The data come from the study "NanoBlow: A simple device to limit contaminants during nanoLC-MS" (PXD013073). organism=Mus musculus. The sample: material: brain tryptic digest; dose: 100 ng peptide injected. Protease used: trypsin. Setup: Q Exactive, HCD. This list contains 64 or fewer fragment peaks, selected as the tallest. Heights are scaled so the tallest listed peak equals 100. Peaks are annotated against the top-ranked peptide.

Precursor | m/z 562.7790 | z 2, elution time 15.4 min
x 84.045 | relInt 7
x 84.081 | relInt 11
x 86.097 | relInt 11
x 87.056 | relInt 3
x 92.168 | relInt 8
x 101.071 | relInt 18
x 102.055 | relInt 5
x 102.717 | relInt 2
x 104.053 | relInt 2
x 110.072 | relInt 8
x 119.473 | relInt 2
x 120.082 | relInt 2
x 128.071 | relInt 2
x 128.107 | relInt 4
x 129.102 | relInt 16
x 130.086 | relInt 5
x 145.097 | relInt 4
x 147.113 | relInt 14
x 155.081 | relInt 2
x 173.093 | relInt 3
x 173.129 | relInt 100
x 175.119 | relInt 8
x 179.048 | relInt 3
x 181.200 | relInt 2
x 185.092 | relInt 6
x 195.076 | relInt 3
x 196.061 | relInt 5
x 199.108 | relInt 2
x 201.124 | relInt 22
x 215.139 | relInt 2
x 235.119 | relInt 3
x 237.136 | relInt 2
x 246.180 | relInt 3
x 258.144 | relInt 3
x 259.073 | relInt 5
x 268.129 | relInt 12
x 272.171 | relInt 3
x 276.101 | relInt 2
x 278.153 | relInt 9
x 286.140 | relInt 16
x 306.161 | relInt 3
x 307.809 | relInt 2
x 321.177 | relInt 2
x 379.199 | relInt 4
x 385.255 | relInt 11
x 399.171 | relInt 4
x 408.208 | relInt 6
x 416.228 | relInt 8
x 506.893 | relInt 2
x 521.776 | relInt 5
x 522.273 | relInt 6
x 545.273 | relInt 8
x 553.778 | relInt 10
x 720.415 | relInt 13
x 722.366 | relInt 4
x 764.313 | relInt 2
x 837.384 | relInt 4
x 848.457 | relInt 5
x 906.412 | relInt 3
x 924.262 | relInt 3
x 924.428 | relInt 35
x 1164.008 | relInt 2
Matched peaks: 147.113: y1 +K, 321.177: y3 +SS, 408.208: y4 +S, 722.366: y7 +NSL, 924.428: y9 +SD, 201.124: b2 +TV, 129.102: y1-H2O, 130.086: y1-NH3, 906.412: y9-H2O, 173.129: a2, 84.081: Imm-K-NH3, 86.097: Imm-L/I, 87.056: Imm-N
Plausible peptides:
1) TVSDNSLSSSK (confident, 99%)
Theoretical neutral mass: 1123.5357 Da
Mass error: +6.9 ppm
Intensity explained: 48%
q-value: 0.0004
Protein match: Formin-binding protein 1 (Fnbp1, Q80TY0)
Position in protein: 294-304
Protein's organism: Mus musculus
Residues the ladder does not order: T1-V2, S3-D4, N5-L7